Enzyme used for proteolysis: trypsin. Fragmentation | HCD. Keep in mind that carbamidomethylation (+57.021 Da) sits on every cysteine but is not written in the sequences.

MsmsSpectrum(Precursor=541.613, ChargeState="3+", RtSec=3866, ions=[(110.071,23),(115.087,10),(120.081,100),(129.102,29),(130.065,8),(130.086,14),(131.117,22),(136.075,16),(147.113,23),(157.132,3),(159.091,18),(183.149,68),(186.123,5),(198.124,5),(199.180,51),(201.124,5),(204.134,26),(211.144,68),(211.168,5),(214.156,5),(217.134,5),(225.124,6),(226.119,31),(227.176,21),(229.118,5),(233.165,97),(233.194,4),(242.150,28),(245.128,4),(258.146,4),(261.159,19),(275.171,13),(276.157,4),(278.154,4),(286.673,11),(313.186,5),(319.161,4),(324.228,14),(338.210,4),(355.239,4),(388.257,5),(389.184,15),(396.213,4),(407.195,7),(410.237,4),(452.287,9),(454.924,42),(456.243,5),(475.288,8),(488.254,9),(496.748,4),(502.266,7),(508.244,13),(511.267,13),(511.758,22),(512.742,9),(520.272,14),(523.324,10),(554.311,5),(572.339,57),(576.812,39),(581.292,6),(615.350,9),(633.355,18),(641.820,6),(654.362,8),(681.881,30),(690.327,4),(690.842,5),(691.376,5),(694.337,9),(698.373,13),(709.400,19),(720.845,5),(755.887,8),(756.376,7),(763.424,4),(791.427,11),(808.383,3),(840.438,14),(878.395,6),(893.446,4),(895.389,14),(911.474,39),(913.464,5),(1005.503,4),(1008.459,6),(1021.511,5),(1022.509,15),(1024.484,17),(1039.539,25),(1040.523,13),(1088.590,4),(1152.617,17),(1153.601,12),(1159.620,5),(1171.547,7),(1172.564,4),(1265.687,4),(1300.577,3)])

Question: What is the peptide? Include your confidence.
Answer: ILPQYLSNWTMEK (confidence 0.99)

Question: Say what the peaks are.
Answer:
y1: 147.11
y2: 276.16
y3: 407.20
y4: 508.24
y9: 1171.55
b2: 227.18
b3: 324.23
b4: 452.29
b5: 615.35
y1-H2O: 129.10
y1-NH3: 130.09
y2-H2O: 258.15
y3-H2O: 389.18
a2: 199.18
Imm-Y: 136.08
Imm-W: 159.09
Probable second peptide in the scan: LFPLIQAMHPSLAGK, 3+, precursor 541.64. Ions: y2 204.13, b2 261.16, y3 275.17, y4 388.26, y5 475.29, y6 572.34, y7 709.40, y8 840.44, y9 911.47, y10 1039.54, y11 1152.62